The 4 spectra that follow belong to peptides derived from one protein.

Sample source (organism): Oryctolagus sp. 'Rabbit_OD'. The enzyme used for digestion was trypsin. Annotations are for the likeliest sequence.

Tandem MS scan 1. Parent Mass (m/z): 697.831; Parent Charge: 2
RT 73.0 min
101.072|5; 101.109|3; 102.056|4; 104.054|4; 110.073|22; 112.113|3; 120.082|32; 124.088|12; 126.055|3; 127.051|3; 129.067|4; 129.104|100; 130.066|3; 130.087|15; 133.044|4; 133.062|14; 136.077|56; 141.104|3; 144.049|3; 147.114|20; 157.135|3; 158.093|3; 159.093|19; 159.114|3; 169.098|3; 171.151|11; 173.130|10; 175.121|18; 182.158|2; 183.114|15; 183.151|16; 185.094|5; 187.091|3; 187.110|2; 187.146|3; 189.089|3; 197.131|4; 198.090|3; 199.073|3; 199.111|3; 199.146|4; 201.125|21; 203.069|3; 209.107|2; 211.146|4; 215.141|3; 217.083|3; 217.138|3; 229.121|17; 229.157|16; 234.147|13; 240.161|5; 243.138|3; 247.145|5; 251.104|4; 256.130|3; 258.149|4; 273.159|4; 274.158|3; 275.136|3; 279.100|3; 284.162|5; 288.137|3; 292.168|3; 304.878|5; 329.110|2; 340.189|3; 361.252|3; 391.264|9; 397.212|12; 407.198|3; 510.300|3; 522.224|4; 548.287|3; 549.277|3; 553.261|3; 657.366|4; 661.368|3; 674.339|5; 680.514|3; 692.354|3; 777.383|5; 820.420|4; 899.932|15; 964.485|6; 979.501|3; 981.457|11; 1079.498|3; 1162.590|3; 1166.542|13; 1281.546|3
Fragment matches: {"147.114": "y1 +K", "234.147": "y2 +S", "397.212": "y3 +Y", "510.300": "y4 +L", "657.366": "y5 +F", "820.420": "y6 +Y", "964.485": "y8 +GS", "1079.498": "y9 +D", "1166.542": "y10 +S", "229.121": "b2 +LD", "129.104": "y1-18", "130.087": "y1-17", "201.125": "a2", "101.109": "immonium K", "120.082": "immonium F", "136.077": "immonium Y"}
Sequence: LDSDGSYFLYSK [confident]

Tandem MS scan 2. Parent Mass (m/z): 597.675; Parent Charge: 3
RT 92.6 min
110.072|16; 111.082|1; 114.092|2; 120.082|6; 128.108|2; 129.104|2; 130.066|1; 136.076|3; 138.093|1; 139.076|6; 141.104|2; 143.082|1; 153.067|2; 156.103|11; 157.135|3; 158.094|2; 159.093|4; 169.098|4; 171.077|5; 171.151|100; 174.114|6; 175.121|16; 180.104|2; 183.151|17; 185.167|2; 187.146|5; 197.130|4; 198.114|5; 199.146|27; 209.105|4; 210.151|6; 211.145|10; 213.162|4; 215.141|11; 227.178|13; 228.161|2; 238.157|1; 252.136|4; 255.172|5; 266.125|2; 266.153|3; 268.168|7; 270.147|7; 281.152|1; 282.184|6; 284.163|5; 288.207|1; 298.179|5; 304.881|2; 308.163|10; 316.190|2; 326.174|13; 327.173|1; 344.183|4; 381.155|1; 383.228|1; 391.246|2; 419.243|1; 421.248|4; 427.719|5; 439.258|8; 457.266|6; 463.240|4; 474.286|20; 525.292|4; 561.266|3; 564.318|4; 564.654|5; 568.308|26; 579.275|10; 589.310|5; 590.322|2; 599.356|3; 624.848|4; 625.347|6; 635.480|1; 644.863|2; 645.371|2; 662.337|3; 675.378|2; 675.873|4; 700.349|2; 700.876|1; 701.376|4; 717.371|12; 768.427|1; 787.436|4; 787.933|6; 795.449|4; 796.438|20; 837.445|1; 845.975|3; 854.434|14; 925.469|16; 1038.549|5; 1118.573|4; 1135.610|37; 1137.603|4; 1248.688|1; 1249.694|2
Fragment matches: {"175.121": "y1 +R", "288.207": "y2 +L", "474.286": "y3 +W", "589.310": "y4 +D", "717.371": "y5 +Q", "854.434": "y6 +H", "427.719": "y6^2", "925.469": "y7 +A", "463.240": "y7^2", "1038.549": "y8 +I", "1135.610": "y9 +P", "568.308": "y9^2", "1248.688": "y10 +L", "624.848": "y10^2", "675.378": "y11^2 +T", "768.427": "y13^2 +VS", "158.094": "y1-17", "457.266": "y3-17", "700.349": "y5-17", "1118.573": "y9-17", "120.082": "b2-17^2", "282.184": "int(PIA)", "381.155": "int(HQD)", "419.243": "int(PIAH)", "110.072": "immonium H", "159.093": "immonium W", "625.347": "y10^2+i", "1249.694": "y10+i"}
Sequence: RVVSTLPIAHQDWLR [confident]

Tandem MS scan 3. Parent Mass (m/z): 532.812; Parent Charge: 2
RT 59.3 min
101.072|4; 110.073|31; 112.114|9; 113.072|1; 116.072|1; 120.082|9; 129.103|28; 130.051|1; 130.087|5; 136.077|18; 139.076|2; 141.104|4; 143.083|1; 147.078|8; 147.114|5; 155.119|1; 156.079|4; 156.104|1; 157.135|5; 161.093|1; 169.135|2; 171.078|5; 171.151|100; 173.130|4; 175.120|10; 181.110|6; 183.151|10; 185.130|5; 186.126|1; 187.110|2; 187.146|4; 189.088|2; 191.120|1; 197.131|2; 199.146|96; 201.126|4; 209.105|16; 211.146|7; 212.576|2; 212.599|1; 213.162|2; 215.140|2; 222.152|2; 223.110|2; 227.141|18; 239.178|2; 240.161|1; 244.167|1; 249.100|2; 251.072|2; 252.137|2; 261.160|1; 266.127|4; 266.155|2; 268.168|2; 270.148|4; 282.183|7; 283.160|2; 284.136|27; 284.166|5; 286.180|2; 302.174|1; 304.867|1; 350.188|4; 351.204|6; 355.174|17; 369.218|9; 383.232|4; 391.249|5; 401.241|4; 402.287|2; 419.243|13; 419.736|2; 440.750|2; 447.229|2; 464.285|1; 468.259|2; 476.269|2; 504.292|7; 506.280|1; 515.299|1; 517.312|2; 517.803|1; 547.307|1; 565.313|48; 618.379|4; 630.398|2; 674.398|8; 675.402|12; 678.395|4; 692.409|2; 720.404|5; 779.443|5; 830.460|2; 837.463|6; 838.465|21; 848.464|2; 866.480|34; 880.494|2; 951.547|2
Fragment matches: {"147.078": "y1 +Q", "284.136": "y2 +H", "355.174": "y3 +A", "468.259": "y4 +I", "565.313": "y5 +P", "283.160": "y5^2", "678.395": "y6 +L", "779.443": "y7 +T", "866.480": "y8 +S", "199.146": "b2 +VV", "286.180": "b3 +S", "130.051": "y1-17", "266.127": "y2-18", "848.464": "y8-18", "268.168": "b3-18", "369.218": "b4-18", "171.151": "a2", "157.135": "int(IA-28)", "161.093": "int(ST-28)", "171.078": "int(ST-18)", "181.110": "int(AH-28)", "183.151": "int(LP-28)", "185.130": "int(IA)", "187.110": "int(VS)", "187.146": "int(TL-28)", "189.088": "int(ST)", "197.131": "int(TL-18)", "209.105": "int(AH)", "211.146": "int(LP)", "215.140": "int(TL)", "282.183": "int(PIA)", "302.174": "int(STL)", "401.241": "int(VSTL)", "419.243": "int(PIAH)", "101.072": "immonium Q", "110.073": "immonium H"}
Sequence: VVSTLPIAHQ [confident]

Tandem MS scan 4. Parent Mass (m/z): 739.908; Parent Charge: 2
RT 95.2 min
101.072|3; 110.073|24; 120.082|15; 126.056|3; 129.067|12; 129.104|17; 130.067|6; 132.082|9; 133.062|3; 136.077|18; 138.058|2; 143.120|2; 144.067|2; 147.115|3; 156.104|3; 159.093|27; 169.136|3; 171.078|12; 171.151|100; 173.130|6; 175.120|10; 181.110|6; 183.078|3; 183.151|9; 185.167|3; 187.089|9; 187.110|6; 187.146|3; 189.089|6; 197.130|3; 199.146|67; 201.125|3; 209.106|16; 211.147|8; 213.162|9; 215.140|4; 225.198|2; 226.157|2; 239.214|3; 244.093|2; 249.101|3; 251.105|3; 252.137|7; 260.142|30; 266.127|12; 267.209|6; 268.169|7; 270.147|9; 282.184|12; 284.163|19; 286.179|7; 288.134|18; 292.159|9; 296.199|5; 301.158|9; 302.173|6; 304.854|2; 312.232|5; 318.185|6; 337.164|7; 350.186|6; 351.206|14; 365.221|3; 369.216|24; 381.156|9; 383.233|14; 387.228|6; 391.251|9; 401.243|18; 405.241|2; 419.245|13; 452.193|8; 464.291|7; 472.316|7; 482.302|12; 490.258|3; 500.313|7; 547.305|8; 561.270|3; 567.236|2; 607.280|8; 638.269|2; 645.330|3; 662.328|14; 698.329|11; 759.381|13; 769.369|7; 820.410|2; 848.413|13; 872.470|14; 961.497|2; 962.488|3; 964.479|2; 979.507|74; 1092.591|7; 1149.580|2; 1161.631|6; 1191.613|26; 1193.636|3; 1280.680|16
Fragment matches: {"318.185": "y2 +WL", "561.270": "y4 +QD", "698.329": "y5 +H", "769.369": "y6 +A", "979.507": "y8 +PI", "490.258": "y8^2", "1092.591": "y9 +L", "1193.636": "y10 +T", "1280.680": "y11 +S", "199.146": "b2 +VV", "286.179": "b3 +S", "387.228": "b4 +T", "500.313": "b5 +L", "1161.631": "b11", "961.497": "y8-18", "962.488": "y8-17", "268.169": "b3-18", "369.216": "b4-18", "482.302": "b5-18", "171.151": "a2", "472.316": "a5", "171.078": "int(ST-18)", "181.110": "int(AH-28)", "183.151": "int(LP-28)", "187.110": "int(VS)", "187.146": "int(TL-28)", "189.089": "int(ST)", "197.130": "int(TL-18)", "209.106": "int(AH)", "211.147": "int(LP)", "215.140": "int(TL)", "244.093": "int(QD)", "266.127": "int(HQ)", "282.184": "int(PIA)", "284.163": "int(STL-18)", "302.173": "int(STL)", "337.164": "int(AHQ)", "381.156": "int(HQD)", "401.243": "int(VSTL)", "419.245": "int(PIAH)", "452.193": "int(AHQD)", "547.305": "int(PIAHQ)", "567.236": "int(HQDW)", "662.328": "int(PIAHQD)", "101.072": "immonium Q", "110.073": "immonium H", "159.093": "immonium W"}
Sequence: VVSTLPIAHQDWL [confident]

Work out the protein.
Immunoglobulin heavy constant mu (IGHM, G1THZ6, Oryctolagus cuniculus).

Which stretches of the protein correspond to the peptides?
RVVSTLPIAHQDWLR (191-205), VVSTLPIAHQ (192-201), VVSTLPIAHQDWL (192-204), LDSDGSYFLYSK (288-299).

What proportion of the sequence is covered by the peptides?
Coverage: 27 of 337 residues, 8%.